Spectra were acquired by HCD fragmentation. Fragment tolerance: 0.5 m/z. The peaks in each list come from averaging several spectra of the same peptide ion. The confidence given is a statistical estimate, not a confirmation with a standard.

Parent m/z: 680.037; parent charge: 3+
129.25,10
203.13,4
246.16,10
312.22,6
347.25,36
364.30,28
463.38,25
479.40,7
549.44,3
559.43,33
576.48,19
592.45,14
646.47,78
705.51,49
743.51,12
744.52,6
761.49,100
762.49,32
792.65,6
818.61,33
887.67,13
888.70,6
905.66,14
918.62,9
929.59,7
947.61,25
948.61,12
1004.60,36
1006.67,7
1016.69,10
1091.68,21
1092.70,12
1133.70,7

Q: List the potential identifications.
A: ILHVLELSEGWDSLVTAR, very strong, 99%

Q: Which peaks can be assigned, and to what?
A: 246.16 y2, 347.25 y3, 559.43 y5, 646.47 y6, 761.49 y7, 947.61 y8, 1004.60 y9, 1133.70 y10, 364.30 b3, 463.38 b4, 576.48 b5, 705.51 b6, 818.61 b7, 905.66 b8, 1091.68 b10, 743.51 y7-H2O, 929.59 y8-H2O, 887.67 b8-H2O, 1016.69 b9-H2O, 1006.67 a9, 762.49 y7 13C, 888.70 b8-H2O 13C, 948.61 y8 13C, 1092.70 b10 13C